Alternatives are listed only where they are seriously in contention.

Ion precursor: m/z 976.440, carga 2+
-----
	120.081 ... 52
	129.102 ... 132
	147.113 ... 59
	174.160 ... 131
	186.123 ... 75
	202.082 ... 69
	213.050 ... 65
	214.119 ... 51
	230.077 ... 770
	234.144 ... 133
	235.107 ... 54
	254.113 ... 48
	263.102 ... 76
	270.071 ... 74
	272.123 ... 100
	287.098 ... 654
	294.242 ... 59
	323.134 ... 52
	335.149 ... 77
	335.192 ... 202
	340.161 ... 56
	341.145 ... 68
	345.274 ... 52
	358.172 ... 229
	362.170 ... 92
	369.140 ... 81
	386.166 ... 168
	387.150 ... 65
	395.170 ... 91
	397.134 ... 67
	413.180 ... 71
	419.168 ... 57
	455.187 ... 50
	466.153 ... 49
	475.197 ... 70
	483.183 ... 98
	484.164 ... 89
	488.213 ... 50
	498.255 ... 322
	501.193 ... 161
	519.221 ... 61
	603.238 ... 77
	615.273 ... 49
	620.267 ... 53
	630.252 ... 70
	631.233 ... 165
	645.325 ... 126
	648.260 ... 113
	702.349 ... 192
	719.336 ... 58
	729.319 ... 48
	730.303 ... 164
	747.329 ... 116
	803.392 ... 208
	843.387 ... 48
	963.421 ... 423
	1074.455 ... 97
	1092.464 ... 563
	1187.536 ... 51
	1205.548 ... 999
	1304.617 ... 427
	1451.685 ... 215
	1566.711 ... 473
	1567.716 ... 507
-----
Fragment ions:
147.11  y1 +K
234.14  y2 +S
335.19  y3 +T
498.26  y4 +Y
645.33  y5 +F
702.35  y6 +G
803.39  y7 +T
963.42  y8 +C[Carbamidomethyl]
1092.46  y9 +E
1205.55  y10 +L
1304.62  y11 +V
1451.69  y12 +F
1566.71  y13 +D
230.08  b2 +ND
287.10  b3 +G
386.17  b4 +V
501.19  b5 +D
648.26  b6 +F
747.33  b7 +V
129.10  y1-H2O
1074.46  y9-H2O
1187.54  y10-H2O
213.05  b2-NH3
270.07  b3-NH3
369.14  b4-NH3
483.18  b5-H2O
484.16  b5-NH3
630.25  b6-H2O
631.23  b6-NH3
729.32  b7-H2O
730.30  b7-NH3
843.39  b8-NH3
202.08  a2
358.17  a4
620.27  a6
719.34  a7
235.11  int DF-CO
263.10  int DF
272.12  int DGV
362.17  int VDF
387.15  int DGVD
120.08  immonium F
1567.72  y13 M+1
Potential peptides: {"NDGVDFVLEC[Carbamidomethyl]TGFYTSK": "very strong"}
Modifications: carbamidomethylation on C10
Matched intensity: 87%
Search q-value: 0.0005
Residues the ladder does not order: N1-D2

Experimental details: Proteins carried in extracellular vesicles of the probiotic Lactiplantibacillus plantarum PCM 2675 were identified by shotgun proteomics. Vesicles were isolated from cells grown on MRS agar, and two biological replicates were analysed; there is no comparison group in this dataset. Sample details: organism: Lactiplantibacillus plantarum; strain: PCM 2675; material: extracellular vesicles; medium: MRS agar. Digested with trypsin. Measured on Q Exactive HF.